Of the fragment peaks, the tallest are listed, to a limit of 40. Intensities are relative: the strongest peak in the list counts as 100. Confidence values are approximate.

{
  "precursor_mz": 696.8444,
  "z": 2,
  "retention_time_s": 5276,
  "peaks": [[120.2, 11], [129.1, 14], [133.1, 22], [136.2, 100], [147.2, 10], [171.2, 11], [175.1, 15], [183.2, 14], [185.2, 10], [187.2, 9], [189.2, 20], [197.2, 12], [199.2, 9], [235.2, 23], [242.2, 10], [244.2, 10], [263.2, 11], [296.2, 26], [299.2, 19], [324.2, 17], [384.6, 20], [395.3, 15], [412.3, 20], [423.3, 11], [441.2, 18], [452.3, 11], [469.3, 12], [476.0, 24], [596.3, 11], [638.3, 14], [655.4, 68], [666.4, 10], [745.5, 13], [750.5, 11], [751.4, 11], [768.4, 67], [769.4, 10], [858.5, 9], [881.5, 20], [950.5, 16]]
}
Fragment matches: {"y2": 189.2, "b1": 171.2, "b2": 242.2, "b3": 299.2, "b4": 412.3, "b5": 469.3, "b7": 655.4, "b8": 768.4, "b9": 881.5, "b4-NH3": 395.3, "b5-NH3": 452.3, "b7-NH3": 638.3, "b8-H2O": 750.5, "b8-NH3": 751.4, "a5": 441.2, "imm(Y)": 136.2, "b8 isotope": 769.4}
Peptide: [+42.0106]-QAGLGGEIIC[+57.0215]YVA (high)
Modified residues: acetylation on the N-terminus and carbamidomethylation on C10; Chemical formula: C61H97N15O20S; Theoretical neutral mass: 1391.6755 Da; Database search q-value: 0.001; Measured neutral mass: 1391.674 Da

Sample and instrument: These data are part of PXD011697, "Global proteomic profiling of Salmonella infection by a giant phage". Organism: Salmonella phage SPN3US. The sample: material: cells; medium: M9CA medium with glucose. Enzyme used for proteolysis: trypsin. Instrument for these spectra: Orbitrap Fusion Lumos. MS2 resolution: low (0.5 m/z tolerance).